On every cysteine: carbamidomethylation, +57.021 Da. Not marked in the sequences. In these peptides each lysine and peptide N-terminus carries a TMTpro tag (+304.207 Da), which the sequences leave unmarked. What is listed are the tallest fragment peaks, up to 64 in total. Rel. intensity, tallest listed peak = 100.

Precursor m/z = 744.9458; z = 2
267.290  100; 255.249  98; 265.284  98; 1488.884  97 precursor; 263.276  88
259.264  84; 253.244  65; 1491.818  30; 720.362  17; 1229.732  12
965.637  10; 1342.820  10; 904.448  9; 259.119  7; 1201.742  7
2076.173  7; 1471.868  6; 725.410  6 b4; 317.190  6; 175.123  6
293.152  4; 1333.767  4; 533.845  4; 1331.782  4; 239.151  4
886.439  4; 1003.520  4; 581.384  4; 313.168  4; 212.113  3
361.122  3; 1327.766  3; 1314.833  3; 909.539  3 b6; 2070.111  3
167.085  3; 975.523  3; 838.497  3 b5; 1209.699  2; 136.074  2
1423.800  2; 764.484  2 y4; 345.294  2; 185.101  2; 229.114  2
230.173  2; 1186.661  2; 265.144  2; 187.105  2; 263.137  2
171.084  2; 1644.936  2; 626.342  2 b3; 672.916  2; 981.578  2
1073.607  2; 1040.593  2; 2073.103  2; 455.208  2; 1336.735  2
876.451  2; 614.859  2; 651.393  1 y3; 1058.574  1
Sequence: SSFVLAEK - unlikely

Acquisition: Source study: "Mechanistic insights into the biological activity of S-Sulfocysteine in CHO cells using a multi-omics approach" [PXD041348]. Source species: Cricetulus griseus. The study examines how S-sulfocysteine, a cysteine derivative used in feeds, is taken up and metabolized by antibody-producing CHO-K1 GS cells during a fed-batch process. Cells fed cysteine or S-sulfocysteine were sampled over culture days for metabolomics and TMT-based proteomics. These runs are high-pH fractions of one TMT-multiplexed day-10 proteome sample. Sample conditions: run type: fraction series; strain: CHO-K1 GS; material: cells; extract: tryptic peptides, high pH reversed-phase fraction; fraction: fraction 3. The peptides come from proteins digested with trypsin. The instrument in this experiment was timsTOF Pro.